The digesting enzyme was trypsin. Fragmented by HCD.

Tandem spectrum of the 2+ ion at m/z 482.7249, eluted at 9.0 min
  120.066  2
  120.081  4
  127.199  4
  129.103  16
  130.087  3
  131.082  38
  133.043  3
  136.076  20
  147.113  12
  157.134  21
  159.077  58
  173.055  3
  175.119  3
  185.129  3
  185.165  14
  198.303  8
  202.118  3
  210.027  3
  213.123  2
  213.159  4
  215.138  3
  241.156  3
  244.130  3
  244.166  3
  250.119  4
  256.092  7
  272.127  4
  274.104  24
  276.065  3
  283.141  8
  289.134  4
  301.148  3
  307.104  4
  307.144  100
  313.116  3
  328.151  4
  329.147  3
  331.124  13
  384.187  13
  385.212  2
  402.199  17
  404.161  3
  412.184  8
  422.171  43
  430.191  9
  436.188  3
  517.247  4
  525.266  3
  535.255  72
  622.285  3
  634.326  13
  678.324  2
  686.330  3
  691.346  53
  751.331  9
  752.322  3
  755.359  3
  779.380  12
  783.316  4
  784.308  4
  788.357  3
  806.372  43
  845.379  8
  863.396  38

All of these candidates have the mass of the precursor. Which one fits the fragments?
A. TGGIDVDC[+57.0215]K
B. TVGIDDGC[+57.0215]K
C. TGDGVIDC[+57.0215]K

Best fit: C
The b and y ion matches total 6 for A, 3 for B and 12 for C.

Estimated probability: 99%
Interpreted peaks: y2 307.144; y4 535.255; b2 159.077; y6 691.346; y7 806.372; y3 422.171; a2 131.082; y8 863.396; b3 274.104; a5 402.199; y1-H2O 129.103; VI-CO internal 185.165; y5 634.326; b4 331.124; y1 147.113; b5 430.191; b5-H2O 412.184; y8-H2O 845.379; b3-H2O 256.092; y2-H2O 289.134; DGV internal 272.127; y4-H2O 517.247; VI internal 213.159; immonium C(cam) 133.043; GD internal 173.055; b4-H2O 313.116; DC[+57.0215] internal 276.065; y1-NH3 130.087; b6-H2O 525.266; GDGV internal 329.147; y7-H2O 788.357; y3-H2O 404.161